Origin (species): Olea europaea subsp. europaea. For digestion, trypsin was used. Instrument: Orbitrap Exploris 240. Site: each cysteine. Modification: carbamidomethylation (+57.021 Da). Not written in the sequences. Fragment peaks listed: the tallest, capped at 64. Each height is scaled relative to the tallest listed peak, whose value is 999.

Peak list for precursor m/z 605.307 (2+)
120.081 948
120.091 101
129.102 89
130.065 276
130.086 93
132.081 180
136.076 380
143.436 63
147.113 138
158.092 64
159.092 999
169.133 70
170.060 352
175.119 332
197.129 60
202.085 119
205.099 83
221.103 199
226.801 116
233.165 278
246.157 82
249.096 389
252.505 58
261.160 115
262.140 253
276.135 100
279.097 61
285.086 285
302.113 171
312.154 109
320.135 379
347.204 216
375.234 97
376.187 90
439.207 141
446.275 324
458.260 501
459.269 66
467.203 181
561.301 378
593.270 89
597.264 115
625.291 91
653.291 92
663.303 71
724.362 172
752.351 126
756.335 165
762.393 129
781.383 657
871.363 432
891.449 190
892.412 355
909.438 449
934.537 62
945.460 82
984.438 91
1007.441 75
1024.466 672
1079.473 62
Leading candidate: (-17.03)-QHAFWVPVDK
Est. probability: 0.99
Modifications: cyclisation to pyroglutamate on the N-terminus
Chemical formula: C59H80N14O14
Monoisotopic mass: 1208.5978 Da
Intensity explained: 35%
Bonds covered: 6 of 9
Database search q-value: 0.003
Measured neutral mass: 1208.599 Da
Residues whose order the peaks leave open: Q1-H2, W5-V6, P7-V8
Peak assignments:
- immonium W, 159.092
- immonium F, 120.081
- y4, 458.260
- b2, 249.096
- b3, 320.135
- y2, 262.140
- a2, 221.103
- b4, 467.203
- a4, 439.207
- y1, 147.113
- b6, 752.351
- internal PVD, 312.154
- y1-NH3, 130.086
- y1-H2O, 129.102
Apparently also in the isolation window: WDQGYDVTAR, charge 2, m/z 605.78; its peaks: y1 175.119, y2 246.157, b2 302.113, y3 347.204, y4 446.275, y5 561.301, y6 724.362, y7 781.383, y8 909.438, y9 1024.466